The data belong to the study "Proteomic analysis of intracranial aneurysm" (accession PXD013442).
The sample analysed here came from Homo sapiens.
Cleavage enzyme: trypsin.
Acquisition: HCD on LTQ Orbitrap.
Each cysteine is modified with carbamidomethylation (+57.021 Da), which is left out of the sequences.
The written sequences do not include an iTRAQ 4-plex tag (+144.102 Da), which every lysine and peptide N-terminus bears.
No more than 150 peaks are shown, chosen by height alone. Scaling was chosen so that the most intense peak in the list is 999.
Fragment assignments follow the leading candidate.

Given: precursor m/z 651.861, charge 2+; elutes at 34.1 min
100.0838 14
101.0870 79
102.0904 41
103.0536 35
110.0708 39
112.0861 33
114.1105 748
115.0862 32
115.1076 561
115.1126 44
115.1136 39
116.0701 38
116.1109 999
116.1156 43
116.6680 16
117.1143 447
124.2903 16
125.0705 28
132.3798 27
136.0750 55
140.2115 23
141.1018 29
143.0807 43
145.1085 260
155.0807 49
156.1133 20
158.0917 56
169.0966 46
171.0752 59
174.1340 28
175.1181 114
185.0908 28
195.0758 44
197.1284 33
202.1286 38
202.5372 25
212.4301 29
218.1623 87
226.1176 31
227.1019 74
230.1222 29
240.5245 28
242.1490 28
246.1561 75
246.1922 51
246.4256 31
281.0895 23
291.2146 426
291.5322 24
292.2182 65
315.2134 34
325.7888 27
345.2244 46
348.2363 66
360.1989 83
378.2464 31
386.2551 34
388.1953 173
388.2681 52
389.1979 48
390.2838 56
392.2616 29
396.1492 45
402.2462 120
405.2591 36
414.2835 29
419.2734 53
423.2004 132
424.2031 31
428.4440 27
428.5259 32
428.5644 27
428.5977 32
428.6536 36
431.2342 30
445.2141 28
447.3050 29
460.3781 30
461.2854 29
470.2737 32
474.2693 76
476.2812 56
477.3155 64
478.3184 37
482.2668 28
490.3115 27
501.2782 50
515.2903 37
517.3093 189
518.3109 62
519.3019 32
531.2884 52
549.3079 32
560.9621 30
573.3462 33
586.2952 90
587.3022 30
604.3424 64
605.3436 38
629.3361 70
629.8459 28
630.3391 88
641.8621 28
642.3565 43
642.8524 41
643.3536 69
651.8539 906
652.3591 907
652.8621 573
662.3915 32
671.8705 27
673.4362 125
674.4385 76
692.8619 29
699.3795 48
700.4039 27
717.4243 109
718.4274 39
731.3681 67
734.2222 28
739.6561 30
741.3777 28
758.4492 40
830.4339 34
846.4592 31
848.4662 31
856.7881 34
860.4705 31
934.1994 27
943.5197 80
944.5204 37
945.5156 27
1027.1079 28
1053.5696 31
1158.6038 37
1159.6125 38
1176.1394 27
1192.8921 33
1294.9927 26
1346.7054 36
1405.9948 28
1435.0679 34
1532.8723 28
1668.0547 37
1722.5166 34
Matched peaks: y1 +R = 175.1181 | y4 +STL = 476.2812 | y5 +Q = 604.3424 | y6 +I = 717.4243 | y7 +E = 846.4592 | y8 +P = 943.5197 | b1 +T = 246.1561 | b2 +N = 360.1989 | b4 +PE = 586.2952 | b5 +I = 699.3795 | y1-NH3 = 158.0917 | y6-NH3 = 700.4039 | a1 = 218.1623 | precursor-NH3²⁺ = 643.3536 | imm R-NH3 = 112.0861 | cleaved tag = 145.1085 | reporter = 114.1105 | reporter = 115.1076 | reporter = 115.1126 | reporter = 115.1136 | reporter = 116.1109 | reporter = 116.1156 | reporter = 117.1143 | b4 13C = 587.3022 | y5 13C = 605.3436 | y6 13C = 718.4274 | y8 13C = 944.5204 | y8 13C2 = 945.5156
First choice: TNPEIQSTLR, probability 99%
Mods: only the fixed ones
Chemical formula: C52[13C]3H95N16[15N]O19
Theoretical neutral mass: 1301.7061 Da
Matched intensity: 36%
Cleavages seen: 7 of 9
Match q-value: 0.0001
Species: Homo sapiens